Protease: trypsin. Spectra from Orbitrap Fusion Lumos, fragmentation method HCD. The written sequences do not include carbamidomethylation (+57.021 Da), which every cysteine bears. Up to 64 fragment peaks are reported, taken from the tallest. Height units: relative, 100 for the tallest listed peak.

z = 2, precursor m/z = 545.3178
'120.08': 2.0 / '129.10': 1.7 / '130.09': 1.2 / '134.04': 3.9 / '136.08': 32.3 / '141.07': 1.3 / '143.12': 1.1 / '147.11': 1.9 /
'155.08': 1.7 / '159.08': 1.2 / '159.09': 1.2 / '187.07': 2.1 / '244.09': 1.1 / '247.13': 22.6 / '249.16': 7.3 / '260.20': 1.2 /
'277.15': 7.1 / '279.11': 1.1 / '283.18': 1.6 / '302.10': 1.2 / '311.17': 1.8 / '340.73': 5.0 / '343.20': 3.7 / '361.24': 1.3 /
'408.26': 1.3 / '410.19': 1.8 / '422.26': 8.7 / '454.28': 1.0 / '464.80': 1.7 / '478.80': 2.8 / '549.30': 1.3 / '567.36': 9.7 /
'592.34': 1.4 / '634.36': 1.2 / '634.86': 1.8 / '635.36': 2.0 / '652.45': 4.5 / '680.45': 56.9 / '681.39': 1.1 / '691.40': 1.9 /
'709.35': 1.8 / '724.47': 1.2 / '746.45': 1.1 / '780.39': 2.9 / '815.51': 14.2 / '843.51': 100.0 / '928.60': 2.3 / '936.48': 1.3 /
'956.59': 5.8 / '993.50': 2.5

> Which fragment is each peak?
y1 = 134.04, imm(Y) = 136.08, y2 = 247.13, int LY-CO = 249.16, int LY = 277.15, b6++ = 340.73, y3 = 410.19, b7++ = 422.26, b4 = 454.28, b8++ = 478.80, b5 = 567.36, a6 = 652.45, b6 = 680.45, a7 = 815.51, b7 = 843.51, a8 = 928.60, b8 = 956.59

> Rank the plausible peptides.
1. RPLSLLYLD (confident, 98%)

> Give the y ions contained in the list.
y1, y2 and y3.

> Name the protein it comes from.
Inhibin beta E chain (INHBE, P58166), residues 321 to 329.

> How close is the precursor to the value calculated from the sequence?
From the calculated m/z, 545.3188, an error of -1.8 ppm follows.